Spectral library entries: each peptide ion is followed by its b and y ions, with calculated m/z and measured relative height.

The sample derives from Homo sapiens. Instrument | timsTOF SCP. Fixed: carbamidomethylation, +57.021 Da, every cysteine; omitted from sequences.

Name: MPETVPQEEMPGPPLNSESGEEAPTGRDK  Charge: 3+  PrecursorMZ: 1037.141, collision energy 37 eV
288.659	22	y5^2
558.259	90	b5
673.363	47	y6
1041.456	100	b9
1172.496	46	b10
1276.582	31	y24^2
1326.116	78	y25^2

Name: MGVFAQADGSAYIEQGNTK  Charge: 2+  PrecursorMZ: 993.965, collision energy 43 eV
419.225	60	y4
705.339	99	b7
789.410	100	y7
820.366	99	b8
877.387	82	b9
964.419	81	b10
1167.564	86	y11

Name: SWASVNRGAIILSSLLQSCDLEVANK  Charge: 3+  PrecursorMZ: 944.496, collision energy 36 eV
332.193	47	y3
394.711	10	y7^2
578.317	81	b11^2
634.859	94	b12^2
673.388	10	y6
929.459	59	b9
948.445	82	y8
1035.478	30	y9
1163.536	100	y10

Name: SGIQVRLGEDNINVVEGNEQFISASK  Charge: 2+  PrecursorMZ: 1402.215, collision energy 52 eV
234.145	100	y2
392.214	47	y4
909.468	55	y8
1055.548	56	b10
1521.754	41	y14

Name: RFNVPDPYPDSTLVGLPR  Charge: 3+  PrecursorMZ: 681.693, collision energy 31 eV
385.256	86	y3
442.277	82	y4
527.798	100	y10^2
541.346	93	y5
654.430	100	y6
729.368	97	b6
751.867	68	b13^2
755.477	85	y7
826.421	83	b7
989.484	69	b8
1054.589	81	y10